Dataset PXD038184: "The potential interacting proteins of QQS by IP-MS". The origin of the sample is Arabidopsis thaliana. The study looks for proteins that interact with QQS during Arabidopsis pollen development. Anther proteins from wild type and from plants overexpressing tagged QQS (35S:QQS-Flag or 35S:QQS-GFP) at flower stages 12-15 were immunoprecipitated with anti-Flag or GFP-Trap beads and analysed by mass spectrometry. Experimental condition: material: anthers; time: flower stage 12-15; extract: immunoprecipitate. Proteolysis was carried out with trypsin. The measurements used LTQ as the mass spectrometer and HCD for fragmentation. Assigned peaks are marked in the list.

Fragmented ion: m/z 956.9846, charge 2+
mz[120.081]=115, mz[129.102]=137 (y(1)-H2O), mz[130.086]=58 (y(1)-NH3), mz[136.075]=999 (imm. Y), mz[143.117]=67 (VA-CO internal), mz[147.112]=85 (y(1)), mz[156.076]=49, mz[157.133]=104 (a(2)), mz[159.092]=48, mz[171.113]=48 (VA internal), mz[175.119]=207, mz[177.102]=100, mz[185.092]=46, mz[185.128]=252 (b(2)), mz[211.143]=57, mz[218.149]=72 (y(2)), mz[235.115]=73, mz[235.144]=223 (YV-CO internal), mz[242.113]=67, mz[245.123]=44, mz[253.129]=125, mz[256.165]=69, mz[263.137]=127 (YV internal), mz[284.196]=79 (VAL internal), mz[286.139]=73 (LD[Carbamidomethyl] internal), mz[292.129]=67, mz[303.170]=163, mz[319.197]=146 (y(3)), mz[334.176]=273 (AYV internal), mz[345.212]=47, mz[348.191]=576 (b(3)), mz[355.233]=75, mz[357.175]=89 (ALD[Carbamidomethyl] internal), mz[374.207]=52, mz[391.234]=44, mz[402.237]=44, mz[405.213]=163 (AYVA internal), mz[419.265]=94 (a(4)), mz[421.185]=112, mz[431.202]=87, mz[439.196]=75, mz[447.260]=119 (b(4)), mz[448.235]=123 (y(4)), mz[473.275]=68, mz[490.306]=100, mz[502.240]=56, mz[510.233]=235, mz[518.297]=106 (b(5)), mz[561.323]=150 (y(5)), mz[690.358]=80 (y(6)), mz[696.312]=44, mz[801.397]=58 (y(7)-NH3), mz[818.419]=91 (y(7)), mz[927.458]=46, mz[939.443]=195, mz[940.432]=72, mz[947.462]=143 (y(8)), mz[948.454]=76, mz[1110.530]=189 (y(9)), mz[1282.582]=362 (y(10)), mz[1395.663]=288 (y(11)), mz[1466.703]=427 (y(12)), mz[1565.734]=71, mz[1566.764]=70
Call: LAYVALD[Carbamidomethyl]YEQELETAK
Probability: 90%
Close rivals: none in contention
Formula: C86H133N19O30 | Share of listed intensity explained: 67% | Bonds covered: 14 of 15 | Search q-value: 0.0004 | From protein: Actin-7 (ACT7, P53492) | Observed mass: 1911.955 Da